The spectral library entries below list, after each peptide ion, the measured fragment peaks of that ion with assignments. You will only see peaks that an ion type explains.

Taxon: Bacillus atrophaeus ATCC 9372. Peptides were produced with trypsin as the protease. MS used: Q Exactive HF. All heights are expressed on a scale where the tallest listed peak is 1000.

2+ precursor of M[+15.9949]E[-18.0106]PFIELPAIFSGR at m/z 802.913
1346.742 1000 <y12>;
231.079 605 <a2>;
259.074 565 <b2>;
747.417 528 <y7>;
989.540 396 <y9>;
860.501 270 <y8>;
120.081 247 <immonium F>;
1102.630 192 <y10>;
175.118 143 <y1>;
487.255 134 <PFIE internal>;
245.128 127 <PF internal>;
673.877 103 <y12++>;
745.315 99 <b6>;
1249.687 95 <y11>;
858.405 91 <b7>;
217.133 85 <PF-CO internal>;
157.133 67 <AI-CO internal>;
185.128 64 <AI internal>;
1026.501 56 <b9>;
158.093 55 <y1-NH3>;
794.405 54 <p-NH3++>
Posterior probability: 90%